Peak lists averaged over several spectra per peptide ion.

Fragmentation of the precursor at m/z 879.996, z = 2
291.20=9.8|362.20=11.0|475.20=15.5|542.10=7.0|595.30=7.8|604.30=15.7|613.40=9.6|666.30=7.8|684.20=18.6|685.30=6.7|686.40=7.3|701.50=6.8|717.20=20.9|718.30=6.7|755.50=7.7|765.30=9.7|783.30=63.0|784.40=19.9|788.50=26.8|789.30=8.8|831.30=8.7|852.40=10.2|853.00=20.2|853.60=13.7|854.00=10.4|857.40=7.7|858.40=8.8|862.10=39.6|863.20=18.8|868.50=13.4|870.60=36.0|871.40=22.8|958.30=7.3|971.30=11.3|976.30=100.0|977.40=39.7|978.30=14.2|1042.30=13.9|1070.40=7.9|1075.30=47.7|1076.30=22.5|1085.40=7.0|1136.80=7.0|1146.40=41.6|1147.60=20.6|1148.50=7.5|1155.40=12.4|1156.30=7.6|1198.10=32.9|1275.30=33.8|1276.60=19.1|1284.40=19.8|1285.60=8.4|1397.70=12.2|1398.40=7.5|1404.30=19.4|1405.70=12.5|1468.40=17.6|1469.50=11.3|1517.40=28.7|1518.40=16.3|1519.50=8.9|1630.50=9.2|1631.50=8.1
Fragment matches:
mz,ion
362.20,y4
475.20,y5 +L
604.30,y6 +E
717.20,y7 +L
976.30,y10 +STA
1075.30,y11 +V
1146.40,y12 +A
1275.30,y13 +E
1404.30,y14 +E
1517.40,y15 +L
1630.50,y16 +I
684.20,b6
783.30,b7 +V
971.30,b9 +ST
1042.30,b10 +A
1155.40,b11 +L
1284.40,b12 +E
1397.70,b13 +L
1468.40,b14 +A
958.30,y10-H2O
595.30,b5-H2O
666.30,b6-H2O
765.30,b7-H2O
852.40,b8-H2O
870.60,precursor-H2O^2
685.30,b6 13C
718.30,y7 13C
784.40,b7 13C
977.40,y10 13C
1076.30,y11 13C
1147.60,y12 13C
1156.30,b11 13C
1285.60,b12 13C
1469.50,b14 13C
1518.40,y15 13C
1631.50,y16 13C
Best candidate: KILEEAVSTALELASGK
Match confidence: 99%
PTMs: none
Intensity explained: 67%
Bonds covered: 13 of 16

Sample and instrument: The biological source of the sample is Escherichia coli. Fragmentation was carried out by CID. Fragment masses are of low resolution, good to about 0.5 m/z.